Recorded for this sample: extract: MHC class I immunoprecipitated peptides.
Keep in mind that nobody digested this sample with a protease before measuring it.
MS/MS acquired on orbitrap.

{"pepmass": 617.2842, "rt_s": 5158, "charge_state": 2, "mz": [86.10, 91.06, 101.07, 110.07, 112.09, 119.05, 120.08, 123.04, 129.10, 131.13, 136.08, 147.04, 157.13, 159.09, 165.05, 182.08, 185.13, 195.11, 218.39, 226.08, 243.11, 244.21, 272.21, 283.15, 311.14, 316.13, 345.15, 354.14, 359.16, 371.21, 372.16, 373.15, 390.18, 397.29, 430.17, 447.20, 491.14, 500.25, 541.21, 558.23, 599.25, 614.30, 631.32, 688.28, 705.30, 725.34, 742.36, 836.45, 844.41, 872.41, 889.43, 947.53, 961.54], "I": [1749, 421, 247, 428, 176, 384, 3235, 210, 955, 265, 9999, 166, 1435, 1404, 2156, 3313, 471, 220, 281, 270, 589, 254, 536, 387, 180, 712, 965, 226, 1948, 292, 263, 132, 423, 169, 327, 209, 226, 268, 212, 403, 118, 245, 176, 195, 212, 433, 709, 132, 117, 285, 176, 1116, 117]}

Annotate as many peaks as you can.
m/z 136.08: immonium Y
m/z 182.08: y1
m/z 120.08: immonium F
m/z 86.10: immonium L/I
m/z 157.13: a2
m/z 159.09: immonium W
m/z 345.15: y2
m/z 316.13: internal WE
m/z 742.36: b6
m/z 243.11: internal NQ
m/z 185.13: b2
m/z 725.34: b6-NH3
m/z 390.18: internal NQF
m/z 558.23: internal WENQ
m/z 283.15: internal FY-CO
m/z 430.17: internal WEN
m/z 371.21: b3
m/z 872.41: b7-NH3
m/z 500.25: b4
m/z 372.16: internal ENQ
m/z 101.07: immonium Q
m/z 614.30: b5
m/z 354.14: internal ENQ-H2O
m/z 311.14: internal FY
m/z 889.43: b7

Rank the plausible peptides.
AIWENQFYY 99%